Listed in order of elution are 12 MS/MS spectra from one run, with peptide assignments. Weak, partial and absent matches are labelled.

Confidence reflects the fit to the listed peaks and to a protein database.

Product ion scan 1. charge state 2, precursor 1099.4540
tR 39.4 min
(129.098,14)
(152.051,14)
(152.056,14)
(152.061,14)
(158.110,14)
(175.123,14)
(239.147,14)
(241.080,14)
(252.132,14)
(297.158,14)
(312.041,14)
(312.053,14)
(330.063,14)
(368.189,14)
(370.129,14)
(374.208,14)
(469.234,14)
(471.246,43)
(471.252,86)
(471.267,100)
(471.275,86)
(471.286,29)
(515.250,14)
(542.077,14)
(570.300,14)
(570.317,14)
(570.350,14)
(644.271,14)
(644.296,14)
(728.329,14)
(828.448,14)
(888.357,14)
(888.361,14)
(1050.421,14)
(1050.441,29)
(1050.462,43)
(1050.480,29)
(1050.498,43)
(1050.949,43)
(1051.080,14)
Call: KGAEEEEDGS(ph)EEEEVPAQR
Probability correct: 90%
Chemical formula: C84H133N24O43P
Calculated monoisotopic mass: 2196.8696 Da
Share of listed intensity explained: 24%
Bond coverage: 5 of 18
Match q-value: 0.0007
Protein: Uncharacterized protein (CHLRE_03g144647v5, A0A2K3DV67)
Neutral mass: 2196.893 Da
Peak labels: {"b3-H2O+": 239.147, "b4-H2O+": 368.189, "y3+": 374.208, "y4+": 471.267, "b5+": 515.250, "b6+": 644.296, "b8+": 888.357, "precursor-H3PO4++": 1050.462}

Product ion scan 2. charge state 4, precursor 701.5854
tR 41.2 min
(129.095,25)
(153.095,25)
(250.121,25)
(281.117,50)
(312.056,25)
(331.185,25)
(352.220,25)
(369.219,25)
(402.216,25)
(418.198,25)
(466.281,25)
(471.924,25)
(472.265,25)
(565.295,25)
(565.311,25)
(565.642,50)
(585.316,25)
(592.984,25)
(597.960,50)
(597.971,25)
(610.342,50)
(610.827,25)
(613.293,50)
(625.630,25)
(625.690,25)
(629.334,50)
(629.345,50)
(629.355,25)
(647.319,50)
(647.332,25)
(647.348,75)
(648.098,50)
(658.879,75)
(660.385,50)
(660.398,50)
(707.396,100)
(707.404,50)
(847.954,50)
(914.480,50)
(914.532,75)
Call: KTAASSTPST(ph)PGGS(ph)PPGTASSRPPPPPR
Probability correct: 45%
Not ruled out: KTAASSTPS(ph)TPGGS(ph)PPGTASSRPPPPPR [10%]; KTAASST(ph)PSTPGGS(ph)PPGTASSRPPPPPR [5%]; KTAASSTPS(ph)T(ph)PGGSPPGTASSRPPPPPR [5%]
Localization is not certain.
Neutral mass: 2802.312 Da
Peak labels for the leading candidate: {"y3+": 369.219, "y4+": 466.281, "y14+++": 471.924, "y18+++": 597.960, "y12++": 610.342, "b7-H2O+": 629.334, "b7+": 647.332, "y6+": 660.385, "y14++": 707.396}

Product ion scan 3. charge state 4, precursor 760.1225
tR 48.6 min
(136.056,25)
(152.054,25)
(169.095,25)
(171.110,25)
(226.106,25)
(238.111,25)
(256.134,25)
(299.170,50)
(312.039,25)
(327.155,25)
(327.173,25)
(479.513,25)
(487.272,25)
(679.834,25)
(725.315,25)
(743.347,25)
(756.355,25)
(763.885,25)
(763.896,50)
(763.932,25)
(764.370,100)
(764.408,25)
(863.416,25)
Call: TPGAPPRS(ph)PAGTAAAGAPASSPEPSMRPGTGR
Probability correct: 35%
Not ruled out: TPGAPPRSPAGT(ph)AAAGAPASSPEPSMRPGTGR [20%]
Localization is not certain.
Neutral mass: 3036.461 Da
Peak labels for the leading candidate: {"a2+": 171.110, "b3+": 256.134, "b4+": 327.173, "y5+": 487.272, "y13++": 679.834, "b17++": 756.355, "y15++": 763.885, "y18++": 863.416}

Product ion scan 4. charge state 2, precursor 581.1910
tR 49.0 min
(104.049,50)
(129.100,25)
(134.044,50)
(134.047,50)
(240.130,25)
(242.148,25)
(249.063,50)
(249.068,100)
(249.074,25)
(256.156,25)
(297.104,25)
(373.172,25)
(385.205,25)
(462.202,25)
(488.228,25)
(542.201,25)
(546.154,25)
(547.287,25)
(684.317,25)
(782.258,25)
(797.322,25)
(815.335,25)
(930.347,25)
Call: AALEDS(ph)DMDD
Probability correct: 90%
Chemical formula: C41H65N10O25PS
Calculated monoisotopic mass: 1160.3581 Da
Share of listed intensity explained: 23%
Bond coverage: 4 of 9
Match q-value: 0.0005
Protein: Proteasome subunit alpha type-3 (CHLRE_14g619550v5, A8HP17)
Neutral mass: 1160.367 Da
Peak labels: {"y1+": 134.044, "y2+": 249.074, "b4+": 385.205, "b7+": 782.258, "b8-H3PO4+": 815.335, "b9-H3PO4+": 930.347}

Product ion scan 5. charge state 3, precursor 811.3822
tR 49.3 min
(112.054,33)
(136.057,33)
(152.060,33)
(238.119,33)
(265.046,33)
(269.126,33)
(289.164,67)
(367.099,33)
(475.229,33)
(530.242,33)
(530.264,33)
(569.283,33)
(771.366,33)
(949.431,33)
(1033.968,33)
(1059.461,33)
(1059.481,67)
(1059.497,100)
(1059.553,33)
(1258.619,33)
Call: AQS(ph)PAPAASNGAAAKPPGFGEADGGR
Probability correct: 55%
Neutral mass: 2431.125 Da
Peak labels: {"y5++": 238.119, "b3-H3PO4+": 269.126, "y3+": 289.164, "b3+": 367.099, "y5+": 475.229, "y11++": 530.242, "y11+": 1059.481, "y13+": 1258.619}

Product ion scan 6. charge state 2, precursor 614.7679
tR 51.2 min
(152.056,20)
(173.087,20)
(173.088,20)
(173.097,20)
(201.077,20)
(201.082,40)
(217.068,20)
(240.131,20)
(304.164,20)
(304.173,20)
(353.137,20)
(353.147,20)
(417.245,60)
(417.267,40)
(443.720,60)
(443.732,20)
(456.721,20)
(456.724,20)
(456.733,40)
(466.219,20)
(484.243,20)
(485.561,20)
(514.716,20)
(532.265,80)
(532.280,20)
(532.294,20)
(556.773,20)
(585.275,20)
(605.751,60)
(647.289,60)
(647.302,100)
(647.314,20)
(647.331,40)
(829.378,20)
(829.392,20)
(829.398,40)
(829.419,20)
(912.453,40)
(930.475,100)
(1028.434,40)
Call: AETS(ph)LDDIER
Probability correct: 95%
Chemical formula: C46H78N13O24P
Calculated monoisotopic mass: 1227.5020 Da
Share of listed intensity explained: 33%
Bond coverage: 5 of 9
Protein: Transmembrane 19 (CHLRE_17g726350v5, A0A2K3CQP3)
Neutral mass: 1227.521 Da
Peak labels: {"y2+": 304.164, "y3+": 417.245, "b5-H3PO4+": 484.243, "y8++": 514.716, "y4+": 532.265, "precursor-H2O++": 605.751, "y5+": 647.302, "y7-H3PO4+": 829.398, "y8+": 1028.434}

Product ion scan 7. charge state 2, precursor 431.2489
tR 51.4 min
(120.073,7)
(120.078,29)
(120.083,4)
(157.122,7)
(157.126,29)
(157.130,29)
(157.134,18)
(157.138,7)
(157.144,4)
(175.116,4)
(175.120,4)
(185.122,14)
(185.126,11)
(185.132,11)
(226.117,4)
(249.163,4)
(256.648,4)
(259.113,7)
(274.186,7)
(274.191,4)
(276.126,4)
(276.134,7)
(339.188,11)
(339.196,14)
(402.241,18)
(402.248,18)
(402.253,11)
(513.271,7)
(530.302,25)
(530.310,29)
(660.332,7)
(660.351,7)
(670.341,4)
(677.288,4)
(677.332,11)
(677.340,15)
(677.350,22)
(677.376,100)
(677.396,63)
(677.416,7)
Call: AIFQQVR
Probability correct: 90%
Chemical formula: C39H64N12O10
Calculated monoisotopic mass: 860.4868 Da
Share of listed intensity explained: 36%
Bond coverage: 5 of 6
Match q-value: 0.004
Protein: HMG box domain-containing protein (CHLRE_16g672300v5, A8J3F0)
Neutral mass: 860.483 Da
Peak labels: {"imm(F)": 120.083, "a2+": 157.134, "y1+": 175.120, "b2+": 185.126, "y2+": 274.186, "y5++": 339.188, "y3+": 402.248, "y4-NH3+": 513.271, "y4+": 530.302, "y5-NH3+": 660.351, "y5+": 677.376}

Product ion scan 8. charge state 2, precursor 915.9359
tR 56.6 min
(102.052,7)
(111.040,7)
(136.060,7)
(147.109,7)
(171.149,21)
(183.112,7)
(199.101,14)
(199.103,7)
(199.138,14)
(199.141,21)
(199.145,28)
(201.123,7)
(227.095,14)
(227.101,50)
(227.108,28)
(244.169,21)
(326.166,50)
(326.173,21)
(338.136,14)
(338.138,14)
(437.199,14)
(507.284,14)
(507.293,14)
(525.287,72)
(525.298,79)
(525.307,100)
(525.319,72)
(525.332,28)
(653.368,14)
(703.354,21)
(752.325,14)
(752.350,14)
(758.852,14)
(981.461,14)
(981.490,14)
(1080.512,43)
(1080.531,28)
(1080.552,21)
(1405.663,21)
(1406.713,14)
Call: VVEPEVVS(ph)EEEPPSPK
Probability correct: 90%
Chemical formula: C77H124N17O32P
Calculated monoisotopic mass: 1829.8336 Da
Share of listed intensity explained: 32%
Bond coverage: 4 of 15
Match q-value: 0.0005
Protein: Uncharacterized protein (CHLRE_01g004400v5, A8JG05)
Neutral mass: 1829.857 Da
Peak labels: {"a2+": 171.149, "b2+": 199.145, "y2+": 244.169, "int VEP": 326.173, "y5-H2O+": 507.293, "y5+": 525.307, "y13-H3PO4++": 703.354, "y13++": 752.325, "y9-H3PO4+": 981.461, "y10-H3PO4+": 1080.512, "y13-H3PO4+": 1405.663}

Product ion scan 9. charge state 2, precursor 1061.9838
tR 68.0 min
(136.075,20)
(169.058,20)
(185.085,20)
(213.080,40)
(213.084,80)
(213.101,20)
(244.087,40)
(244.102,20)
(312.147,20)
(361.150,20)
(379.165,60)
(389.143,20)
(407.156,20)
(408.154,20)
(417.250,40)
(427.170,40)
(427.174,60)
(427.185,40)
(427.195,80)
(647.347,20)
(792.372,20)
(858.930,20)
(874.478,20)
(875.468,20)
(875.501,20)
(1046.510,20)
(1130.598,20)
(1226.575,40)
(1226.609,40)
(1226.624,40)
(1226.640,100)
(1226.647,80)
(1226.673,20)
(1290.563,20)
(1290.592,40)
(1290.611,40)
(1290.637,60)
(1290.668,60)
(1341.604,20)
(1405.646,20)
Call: EGGYPDVDPM(ox)GDLNTELER
Probability correct: 90%
Chemical formula: C88H135N23O36S
Calculated monoisotopic mass: 2121.9161 Da
Share of listed intensity explained: 24%
Bond coverage: 7 of 18
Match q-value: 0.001
Protein: aspartate--tRNA ligase (CHLRE_06g279150v5, A8J1X8)
Neutral mass: 2121.953 Da
Peak labels: {"imm(Y)": 136.075, "b2-H2O+": 169.058, "a4+": 379.165, "b4-H2O+": 389.143, "b4+": 407.156, "y3+": 417.250, "y5+": 647.347, "y7+": 874.478, "y9+": 1046.510, "y11-CH4SO+": 1226.609, "y11+": 1290.592, "y12+": 1405.646}

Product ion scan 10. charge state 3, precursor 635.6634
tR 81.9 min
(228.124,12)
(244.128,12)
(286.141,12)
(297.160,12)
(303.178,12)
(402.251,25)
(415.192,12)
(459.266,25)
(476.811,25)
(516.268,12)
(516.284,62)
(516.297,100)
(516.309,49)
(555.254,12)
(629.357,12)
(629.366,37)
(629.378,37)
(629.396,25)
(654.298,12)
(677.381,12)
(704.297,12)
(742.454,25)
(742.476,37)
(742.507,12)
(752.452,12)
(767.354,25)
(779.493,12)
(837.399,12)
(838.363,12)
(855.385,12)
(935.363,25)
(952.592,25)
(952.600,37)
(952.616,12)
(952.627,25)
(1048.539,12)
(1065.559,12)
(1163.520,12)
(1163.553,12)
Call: NS(ph)VGSNSGVAPLLLGGVGAR
Probability correct: 35%
Not ruled out: NSVGS(ph)NSGVAPLLLGGVGAR [30%]; NSVGSNS(ph)GVAPLLLGGVGAR [20%]
Localization is not certain.
Protein: non-specific serine/threonine protein kinase (CHLRE_06g306950v5, A0A2K3DRF7)
Neutral mass: 1903.968 Da
Peak labels for the leading candidate: {"int VGS": 244.128, "y3+": 303.178, "y4+": 402.251, "y5+": 459.266, "y6+": 516.284, "y7+": 629.378, "y8+": 742.454, "b10-H3PO4+": 855.385, "b10-H2O+": 935.363, "y10+": 952.592, "b12+": 1163.520}

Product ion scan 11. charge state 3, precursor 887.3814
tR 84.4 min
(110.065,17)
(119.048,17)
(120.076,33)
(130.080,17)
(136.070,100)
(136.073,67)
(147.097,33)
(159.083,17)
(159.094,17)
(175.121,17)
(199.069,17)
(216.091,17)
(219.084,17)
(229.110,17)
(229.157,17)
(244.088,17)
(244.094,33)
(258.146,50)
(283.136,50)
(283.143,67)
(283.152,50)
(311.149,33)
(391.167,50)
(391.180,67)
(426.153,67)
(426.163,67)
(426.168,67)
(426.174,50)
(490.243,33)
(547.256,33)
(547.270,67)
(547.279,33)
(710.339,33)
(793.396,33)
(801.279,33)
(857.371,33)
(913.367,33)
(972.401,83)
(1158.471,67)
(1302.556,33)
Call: YFDLQDMENTTGSWDM(ox)YGVDEK
Probability correct: 90%
Chemical formula: C115H162N26O43S2
Calculated monoisotopic mass: 2659.0731 Da
Share of listed intensity explained: 47%
Bond coverage: 10 of 21
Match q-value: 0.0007
Protein: Photosystem I reaction center subunit VI, chloroplastic (PSAH, P13352)
Neutral mass: 2659.122 Da
Peak labels: {"imm(Y)": 136.073, "imm(W)": 159.094, "int QD": 244.094, "y2-H2O+": 258.146, "a2+": 283.143, "y3+": 391.180, "b3+": 426.168, "y4+": 490.243, "y5+": 547.270, "y6+": 710.339, "y7+": 857.371, "b7+": 913.367, "y8+": 972.401, "y9+": 1158.471, "y11+": 1302.556}

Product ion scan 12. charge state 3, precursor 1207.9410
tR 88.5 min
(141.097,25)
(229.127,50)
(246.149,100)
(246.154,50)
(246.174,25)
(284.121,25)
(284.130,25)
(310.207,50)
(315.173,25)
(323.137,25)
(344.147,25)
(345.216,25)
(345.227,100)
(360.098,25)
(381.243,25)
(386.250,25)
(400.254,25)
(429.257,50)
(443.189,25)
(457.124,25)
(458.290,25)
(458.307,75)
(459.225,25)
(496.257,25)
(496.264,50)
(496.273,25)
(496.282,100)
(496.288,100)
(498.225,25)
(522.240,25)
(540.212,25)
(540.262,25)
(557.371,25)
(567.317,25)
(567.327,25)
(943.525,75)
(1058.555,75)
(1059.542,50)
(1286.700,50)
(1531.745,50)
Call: FIAPLVADPDVPGEAGGAADLDDEDLDEEQVLVAR
Probability correct: 60%
Neutral mass: 3620.801 Da
Peak labels: {"y2-NH3+": 229.127, "y2+": 246.154, "int DLD": 344.147, "y3+": 345.227, "b4+": 429.257, "y4+": 458.307, "int PLVAD": 496.282, "y5+": 557.371, "y8+": 943.525, "y9+": 1058.555}

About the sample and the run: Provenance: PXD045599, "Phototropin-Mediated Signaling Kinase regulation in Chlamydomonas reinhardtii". Sample organism: Chlamydomonas reinhardtii. Phosphoproteomics of Chlamydomonas reinhardtii wild type and phototropin mutant cells to find kinases in the phototropin signaling pathway. Cells were dark acclimated and then exposed to blue light. Cell lysis, methanol-chloroform precipitation, trypsin digestion, C18 cleanup, Fe-IMAC phosphopeptide enrichment, nanoUPLC C18 separation, TripleTOF 5600, label-free. Protease used: trypsin. Data were collected on TripleTOF 5600.